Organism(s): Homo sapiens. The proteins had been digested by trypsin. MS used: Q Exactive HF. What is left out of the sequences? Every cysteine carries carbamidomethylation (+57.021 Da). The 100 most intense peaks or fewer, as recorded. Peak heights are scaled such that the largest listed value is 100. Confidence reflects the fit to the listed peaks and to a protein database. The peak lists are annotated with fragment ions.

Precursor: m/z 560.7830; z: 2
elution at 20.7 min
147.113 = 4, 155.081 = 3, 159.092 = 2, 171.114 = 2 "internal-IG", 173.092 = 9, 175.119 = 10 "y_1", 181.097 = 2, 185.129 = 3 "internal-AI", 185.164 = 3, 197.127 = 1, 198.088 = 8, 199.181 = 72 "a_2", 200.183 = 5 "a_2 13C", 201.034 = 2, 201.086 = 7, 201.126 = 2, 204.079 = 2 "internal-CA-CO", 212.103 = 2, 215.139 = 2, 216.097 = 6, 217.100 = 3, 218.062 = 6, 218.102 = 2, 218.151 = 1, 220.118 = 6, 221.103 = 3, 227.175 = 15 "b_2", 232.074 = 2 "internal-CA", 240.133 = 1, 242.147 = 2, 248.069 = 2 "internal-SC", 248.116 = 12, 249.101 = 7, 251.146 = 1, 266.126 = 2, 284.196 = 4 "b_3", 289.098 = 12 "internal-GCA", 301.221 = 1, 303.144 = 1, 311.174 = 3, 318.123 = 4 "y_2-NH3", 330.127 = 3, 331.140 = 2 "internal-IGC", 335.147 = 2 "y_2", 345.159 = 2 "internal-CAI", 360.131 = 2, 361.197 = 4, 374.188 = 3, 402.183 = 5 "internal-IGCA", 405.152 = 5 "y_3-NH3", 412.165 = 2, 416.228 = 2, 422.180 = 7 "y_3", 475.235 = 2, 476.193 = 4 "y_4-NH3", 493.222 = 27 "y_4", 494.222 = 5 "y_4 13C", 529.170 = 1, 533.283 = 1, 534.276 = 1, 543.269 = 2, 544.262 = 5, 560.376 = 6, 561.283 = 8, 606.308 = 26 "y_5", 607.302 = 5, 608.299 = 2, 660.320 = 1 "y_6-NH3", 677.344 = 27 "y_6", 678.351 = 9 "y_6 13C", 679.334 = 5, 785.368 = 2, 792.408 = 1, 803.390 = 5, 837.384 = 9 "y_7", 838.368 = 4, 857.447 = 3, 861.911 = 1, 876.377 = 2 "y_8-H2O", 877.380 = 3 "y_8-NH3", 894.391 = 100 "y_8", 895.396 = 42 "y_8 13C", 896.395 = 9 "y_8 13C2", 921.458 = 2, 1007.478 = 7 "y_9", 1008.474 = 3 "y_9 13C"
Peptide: LIGCAIASCR
Probability: 99%
Modified residues: only the fixed ones
Molecular formula: C45H81N15O14S2
Error: -1.3 ppm
Intensity explained: 71%
Source protein: Cysteine-rich secretory protein 1 (CRISP1, P54107)
Observed mass: 1119.551 Da
Cleavage: one end was not made by the enzyme